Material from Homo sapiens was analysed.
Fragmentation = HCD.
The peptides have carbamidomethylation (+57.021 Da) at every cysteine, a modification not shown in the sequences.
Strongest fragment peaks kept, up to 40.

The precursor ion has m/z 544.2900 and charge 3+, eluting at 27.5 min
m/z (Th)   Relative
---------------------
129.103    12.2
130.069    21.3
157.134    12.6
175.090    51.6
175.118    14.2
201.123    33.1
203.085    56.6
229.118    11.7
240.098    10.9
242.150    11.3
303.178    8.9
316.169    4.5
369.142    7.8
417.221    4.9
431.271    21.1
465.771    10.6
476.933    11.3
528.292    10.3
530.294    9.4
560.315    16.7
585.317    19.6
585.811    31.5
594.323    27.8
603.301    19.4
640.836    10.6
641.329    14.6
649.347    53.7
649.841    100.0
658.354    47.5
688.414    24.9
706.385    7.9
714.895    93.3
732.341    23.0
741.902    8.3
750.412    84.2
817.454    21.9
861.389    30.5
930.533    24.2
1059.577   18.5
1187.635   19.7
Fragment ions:
175.090  a2
175.118  y1
203.085  b2
242.150  internal IQ
303.178  y2
316.169  b3
431.271  y3
465.771  y7²⁺
476.933  y11³⁺
530.294  y8²⁺
560.315  y4
585.317  y9-H2O²⁺
585.811  y9-NH3²⁺
594.323  y9²⁺
649.347  y10-H2O²⁺
649.841  y10-NH3²⁺
658.354  y10²⁺
688.414  y5
706.385  y11-NH3²⁺
714.895  y11²⁺
741.902  y12-NH3²⁺
750.412  y12²⁺
817.454  y6
930.533  y7
1059.577  y8
1187.635  y9
Peptide: MAIQQELEKEKQR
Reliability: 99%
Alternatives: none
Calculated monoisotopic mass: 1629.8508 Da
Intensity explained: 78%
Bonds covered: 12 of 12
Source protein: STAM-binding protein (STAMBP, O95630)
Location: 136-148
Protein's organism: Homo sapiens
Precursor neutral mass: 1629.848 Da
Order taken from the database: none